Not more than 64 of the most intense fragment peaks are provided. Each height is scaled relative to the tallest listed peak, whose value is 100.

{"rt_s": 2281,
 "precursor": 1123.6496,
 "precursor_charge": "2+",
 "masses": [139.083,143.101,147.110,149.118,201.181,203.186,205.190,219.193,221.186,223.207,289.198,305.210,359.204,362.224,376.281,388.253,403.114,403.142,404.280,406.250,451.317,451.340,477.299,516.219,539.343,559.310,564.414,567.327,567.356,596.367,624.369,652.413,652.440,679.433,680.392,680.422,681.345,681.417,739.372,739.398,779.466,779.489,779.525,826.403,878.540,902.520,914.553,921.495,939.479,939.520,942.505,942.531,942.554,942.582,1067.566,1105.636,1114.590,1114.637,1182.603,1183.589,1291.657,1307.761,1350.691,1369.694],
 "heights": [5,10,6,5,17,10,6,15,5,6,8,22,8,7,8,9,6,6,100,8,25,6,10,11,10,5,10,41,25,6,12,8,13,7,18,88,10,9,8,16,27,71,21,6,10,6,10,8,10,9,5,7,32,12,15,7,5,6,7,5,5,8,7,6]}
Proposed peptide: [iTRAQ8plex]-TAFDSLQDSVSQVIK[iTRAQ8plex]
Reliability: 0.90
Also possible: none
PTMs: an iTRAQ 8-plex tag on the N-terminus and an iTRAQ 8-plex tag on K15
Molecular formula: C85[13C]14H164N24[15N]2O32
Matched intensity: 15%
Cleavages seen: 8 of 14
Protein: UDP-glycosyltransferases domain-containing protein (Ahy_A10g050770, A0A445BAG5)
Protein positions: 104-118
Taxon: Arachis hypogaea
Explained peaks: 451.317 = y1, 477.299 = b2, 564.414 = y2, 596.367 = a3, 624.369 = b3, 739.398 = b4, 921.495 = b6-H2O, 939.520 = b6, 1067.566 = b7, 1114.637 = precursor-H2O²⁺, 1182.603 = b8, 1307.761 = y9, 1350.691 = b10-H2O

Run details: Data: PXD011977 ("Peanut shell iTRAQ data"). The sample analysed here came from Arachis hypogaea. Recorded for this sample: run type: fraction series; material: shell; extract: high-pH reversed-phase peptide fraction; itraq channels: mixed treatment conditions. Proteins were cut into peptides with trypsin. Instrument for these spectra: TripleTOF 5600.